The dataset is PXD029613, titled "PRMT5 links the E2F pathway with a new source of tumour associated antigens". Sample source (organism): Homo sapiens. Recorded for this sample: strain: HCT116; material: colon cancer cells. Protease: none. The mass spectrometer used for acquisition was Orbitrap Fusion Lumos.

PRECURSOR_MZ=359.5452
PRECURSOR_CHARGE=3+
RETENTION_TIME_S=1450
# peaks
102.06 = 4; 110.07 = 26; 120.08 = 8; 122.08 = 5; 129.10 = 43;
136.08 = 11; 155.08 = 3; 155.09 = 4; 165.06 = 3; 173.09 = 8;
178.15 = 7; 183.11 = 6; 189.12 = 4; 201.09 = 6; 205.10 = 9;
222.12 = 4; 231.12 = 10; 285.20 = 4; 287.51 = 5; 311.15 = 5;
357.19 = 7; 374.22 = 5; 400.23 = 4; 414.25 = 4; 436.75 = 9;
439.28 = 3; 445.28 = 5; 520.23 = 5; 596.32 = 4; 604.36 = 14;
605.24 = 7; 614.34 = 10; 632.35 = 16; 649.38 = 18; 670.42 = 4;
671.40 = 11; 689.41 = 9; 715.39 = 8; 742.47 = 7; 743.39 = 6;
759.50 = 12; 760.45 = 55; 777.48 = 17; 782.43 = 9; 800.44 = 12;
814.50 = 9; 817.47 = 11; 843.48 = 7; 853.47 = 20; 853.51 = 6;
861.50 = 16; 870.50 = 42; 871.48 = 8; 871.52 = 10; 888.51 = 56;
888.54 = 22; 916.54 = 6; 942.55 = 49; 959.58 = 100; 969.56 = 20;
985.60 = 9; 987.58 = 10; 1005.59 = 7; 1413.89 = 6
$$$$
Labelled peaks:
189.12 → y2 +VA
445.28 → y4 +KQ
1005.59 → y8
201.09 → b2 +AE
357.19 → b3 +R
632.35 → b5 +KF
760.45 → b6 +K
888.51 → b7 +Q
987.58 → b8 +V
614.34 → b5-H2O
870.50 → b7-H2O
871.48 → b7-NH3
969.56 → b8-H2O
173.09 → a2
604.36 → a5
959.58 → a8
414.25 → internal ERK
102.06 → immonium E
120.08 → immonium F
Proposed peptide: AERKFKQVA (confidence 0.99)
Chemical formula: C48H81N15O13; Precursor mass error: -0.1 ppm; Bond coverage: 7 of 8; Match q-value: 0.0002; From protein: DnaJ homolog subfamily B member 6 (DNAJB6, O75190); Residues: 42-50; Precursor neutral mass: 1075.614 Da